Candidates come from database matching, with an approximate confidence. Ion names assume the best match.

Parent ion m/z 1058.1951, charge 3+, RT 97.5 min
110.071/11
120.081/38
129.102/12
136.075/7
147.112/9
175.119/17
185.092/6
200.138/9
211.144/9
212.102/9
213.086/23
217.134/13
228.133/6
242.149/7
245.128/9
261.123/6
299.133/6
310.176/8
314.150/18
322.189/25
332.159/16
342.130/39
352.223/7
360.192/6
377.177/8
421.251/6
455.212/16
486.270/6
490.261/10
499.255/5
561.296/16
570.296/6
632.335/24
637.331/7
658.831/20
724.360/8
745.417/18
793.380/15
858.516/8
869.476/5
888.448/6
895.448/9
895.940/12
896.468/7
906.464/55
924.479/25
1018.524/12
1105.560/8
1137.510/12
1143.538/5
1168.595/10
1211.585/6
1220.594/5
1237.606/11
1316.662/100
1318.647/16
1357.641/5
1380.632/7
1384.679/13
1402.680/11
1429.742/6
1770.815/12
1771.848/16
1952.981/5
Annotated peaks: 175.119 is y1 +R; 377.177 is y3 +SD; 490.261 is y4 +L; 561.296 is y5 +A; 632.335 is y6 +A; 745.417 is y7 +L; 858.516 is y8 +L; 1018.524 is y9 +C[Carbamidomethyl]; 1105.560 is y10 +S; 1316.662 is y12 +PN; 658.831 is y12^2+; 1429.742 is y13 +L; 421.251 is b4; 637.331 is b6 +TD; 724.360 is b7 +S; 924.479 is b9 +SL; 1168.595 is b11 +PF; 1402.680 is b13 +SF; 793.380 is b8-H2O; 906.464 is b9-H2O; 1237.606 is b12-H2O; 1384.679 is b13-H2O; 185.092 is internal-PD-CO; 211.144 is internal-LP; 212.102 is internal-PN; 213.086 is internal-PD; 217.134 is internal-PF-CO; 245.128 is internal-PF; 299.133 is internal-PNS; 314.150 is internal-PFS-H2O; 332.159 is internal-PFS; 342.130 is internal-PDE; 455.212 is internal-PDEL; 110.071 is imm. H; 120.081 is imm. F
Best candidate: AVLHTDSSLPFSFPDELPNSC[Carbamidomethyl]LLAALSDR
Posterior probability: 99%
Calculated monoisotopic mass: 3171.5547 Da
Matched intensity: 71%
Cleavages seen: 17 of 28
Species: Homo sapiens
Order not shown by the fragments: A1-H4, T5-D6, S8-L9, P10-F11, S12-F13, P14-E16, P18-N19, S27-D28

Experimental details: This sample is of Homo sapiens origin. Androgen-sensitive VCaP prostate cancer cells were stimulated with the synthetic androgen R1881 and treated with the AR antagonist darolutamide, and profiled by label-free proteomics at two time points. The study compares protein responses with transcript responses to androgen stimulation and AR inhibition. Conditions of this sample: strain: VCaP; material: prostate cancer cell line. Enzymatic digestion was performed using trypsin. How were the spectra acquired? On Q Exactive Plus, using HCD.